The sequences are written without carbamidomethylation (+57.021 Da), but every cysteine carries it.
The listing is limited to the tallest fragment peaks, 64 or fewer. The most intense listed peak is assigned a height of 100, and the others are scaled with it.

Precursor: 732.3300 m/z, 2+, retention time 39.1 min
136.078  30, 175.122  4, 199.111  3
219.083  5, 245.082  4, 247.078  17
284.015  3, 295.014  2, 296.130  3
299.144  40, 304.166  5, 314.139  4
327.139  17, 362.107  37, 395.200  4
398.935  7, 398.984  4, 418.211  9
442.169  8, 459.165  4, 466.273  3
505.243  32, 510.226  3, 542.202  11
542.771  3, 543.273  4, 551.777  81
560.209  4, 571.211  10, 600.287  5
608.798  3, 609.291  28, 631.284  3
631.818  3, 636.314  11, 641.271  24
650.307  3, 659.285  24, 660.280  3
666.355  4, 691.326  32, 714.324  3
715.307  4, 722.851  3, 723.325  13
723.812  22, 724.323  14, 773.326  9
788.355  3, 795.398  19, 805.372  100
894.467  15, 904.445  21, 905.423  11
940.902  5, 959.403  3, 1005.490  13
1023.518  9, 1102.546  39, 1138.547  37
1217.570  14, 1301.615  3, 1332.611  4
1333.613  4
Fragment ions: 175.122 y1; 304.166 y2; 805.372 y6; 904.445 y7; 1005.490 y8; 1102.546 y9; 551.777 y9++; 1217.570 y10; 609.291 y10++; 1332.611 y11; 247.078 b2; 362.107 b3; 560.209 b5; 788.355 y6-NH3; 542.771 y9-H2O++; 543.273 y9-NH3++; 600.287 y10-H2O++; 542.202 b5-H2O; 641.271 b6-H2O; 219.083 a2; 723.325 parent-H2O++; 723.812 parent-NH3++; 1333.613 y11 13C
Assignment: MDDPTVN[Deamidated]WSIER
Match confidence: 99%
Could also be: none in contention
PTMs: deamidation on N7
Calculated monoisotopic mass: 1462.6398 Da
Mass error: +3.8 ppm
Intensity explained: 53%
Cleavages seen: 8 of 11
Source protein: Eukaryotic peptide chain release factor GTP-binding subunit ERF3B (GSPT2, Q8IYD1)
Position in protein: 351-362
Observed mass: 1462.645 Da

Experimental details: The sample derives from Homo sapiens. The enzyme used for digestion was trypsin. The peptide ions were fragmented by HCD.